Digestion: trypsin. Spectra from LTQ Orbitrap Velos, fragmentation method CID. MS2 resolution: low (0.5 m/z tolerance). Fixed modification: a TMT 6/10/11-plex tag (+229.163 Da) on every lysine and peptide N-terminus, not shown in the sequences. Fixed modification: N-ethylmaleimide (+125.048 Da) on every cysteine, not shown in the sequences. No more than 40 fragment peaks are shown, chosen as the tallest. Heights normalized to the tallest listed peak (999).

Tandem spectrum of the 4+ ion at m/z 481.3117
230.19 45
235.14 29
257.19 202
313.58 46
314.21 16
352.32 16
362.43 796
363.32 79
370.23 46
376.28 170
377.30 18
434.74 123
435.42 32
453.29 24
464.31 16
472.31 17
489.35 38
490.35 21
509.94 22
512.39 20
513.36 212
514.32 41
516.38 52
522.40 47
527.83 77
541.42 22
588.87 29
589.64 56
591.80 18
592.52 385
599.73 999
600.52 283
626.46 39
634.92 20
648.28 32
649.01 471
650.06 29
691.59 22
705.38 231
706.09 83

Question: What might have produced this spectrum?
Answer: {"APLKWELIHK": 0.99}

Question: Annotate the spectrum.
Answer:
376.28 → y1
513.36 → y2
257.19 → y2²⁺
626.46 → y3
592.52 → b6²⁺
649.01 → b7²⁺
705.38 → b8²⁺
434.74 → y5²⁺ or b4²⁺
377.30 → y1 M+1
514.32 → y2 M+1

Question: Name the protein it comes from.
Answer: 12S rRNA N(4)-cytidine methyltransferase METTL15 (Mettl15, Q9DCL4), residues 370 to 379.

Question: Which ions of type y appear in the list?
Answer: y1, y2 and y3.

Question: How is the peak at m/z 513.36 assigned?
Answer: Peak m/z 513.36 -> y2: the last 2 residues (HK), charge 1+.